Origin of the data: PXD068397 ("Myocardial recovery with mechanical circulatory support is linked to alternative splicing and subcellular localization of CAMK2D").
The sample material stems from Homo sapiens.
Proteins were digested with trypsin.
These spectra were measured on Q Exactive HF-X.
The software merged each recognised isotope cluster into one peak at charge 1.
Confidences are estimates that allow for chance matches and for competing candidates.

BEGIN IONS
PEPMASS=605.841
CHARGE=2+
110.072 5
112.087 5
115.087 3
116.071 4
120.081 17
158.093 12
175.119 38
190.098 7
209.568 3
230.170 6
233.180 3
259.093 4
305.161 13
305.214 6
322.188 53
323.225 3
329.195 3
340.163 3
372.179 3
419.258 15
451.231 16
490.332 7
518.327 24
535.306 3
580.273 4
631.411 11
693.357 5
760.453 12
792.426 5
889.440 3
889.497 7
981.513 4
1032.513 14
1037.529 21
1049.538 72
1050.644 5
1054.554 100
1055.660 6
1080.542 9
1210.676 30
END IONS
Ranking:
#1 (tmtpro)-NVIEEFR | 99%
Matched intensity: 50%
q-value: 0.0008
Observed mass: 1209.667 Da
Order not shown by the fragments: none
Peak identities: imm(R-NH3) (112.09); imm(F) (120.08); y1-NH3 (158.09); y1 (175.12); EE internal (259.09); y2-NH3 (305.16); intact tag (305.21); y2 (322.19); IEE internal (372.18); b1 (419.26); y3 (451.23); a2 (490.33); b2 (518.33); y4 (580.27); b3 (631.41); y5 (693.36); b4 (760.45); y6 (792.43); b5 (889.50); precursor (1210.68)